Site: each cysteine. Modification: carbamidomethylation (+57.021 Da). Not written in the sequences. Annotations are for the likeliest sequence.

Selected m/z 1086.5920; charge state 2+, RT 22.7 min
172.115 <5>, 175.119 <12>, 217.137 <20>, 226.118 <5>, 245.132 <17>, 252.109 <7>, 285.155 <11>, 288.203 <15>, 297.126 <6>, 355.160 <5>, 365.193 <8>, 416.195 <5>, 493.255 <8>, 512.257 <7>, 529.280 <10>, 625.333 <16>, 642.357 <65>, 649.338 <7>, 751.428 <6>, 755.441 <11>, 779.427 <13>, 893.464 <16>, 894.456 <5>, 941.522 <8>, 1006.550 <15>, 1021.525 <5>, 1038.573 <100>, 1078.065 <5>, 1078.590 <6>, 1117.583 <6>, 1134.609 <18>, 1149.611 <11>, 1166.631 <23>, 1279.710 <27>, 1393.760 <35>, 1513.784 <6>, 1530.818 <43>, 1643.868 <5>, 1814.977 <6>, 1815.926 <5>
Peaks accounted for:
y1 +R 175.119
y2 +L 288.203
y6 755.441
y7 +W 941.522
y8 +P 1038.573
y9 +Q 1166.631
y10 +L 1279.710
y11 +N 1393.760
y15 1814.977
b2 +MI 245.132
b5 +IGN 529.280
b7 +IH 779.427
b8 +N 893.464
b9 +L 1006.550
b10 +Q 1134.609
b13 +PWL 1530.818
y9-NH3 1149.611
b5-NH3 512.257
b6-NH3 625.333
b10-NH3 1117.583
a2 217.137
a7 751.428
int. QP 226.118
int. HN 252.109
int. IGN 285.155
int. PQE 355.160
int. NIH 365.193
int. HNLQ 493.255
Sequence: MIIGNIHNLQPWLPQELR
Certainty: 99%
Mods: none; Chemical formula: C99H158N28O25S; Monoisotopic mass: 2171.1674 Da; Cleavages seen: 12 of 17; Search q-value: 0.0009; Source protein: Toxin-antitoxin biofilm protein TabA (tabA, P0AF96); Residues the ladder does not order: M1-I2, G4-N5, I6-H7, P14-E16

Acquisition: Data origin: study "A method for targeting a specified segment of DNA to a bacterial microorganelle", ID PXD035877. Source organism: Escherichia coli. Sample conditions: strain: JW0336 (Keio collection, lacI deletion); material: affinity-purified Pdu microcompartments; treatment: L-arabinose induction; dose: 0.4% L-arabinose; time: 1 h induction; medium: M9 minimal medium with 0.2% glucose; extract: SDS-PAGE gel band tryptic digest; method: nanoLC C18, solariX XR FT-ICR, HCD MS/MS. Proteins were subjected to digestion with trypsin. How were the ions fragmented? By HCD.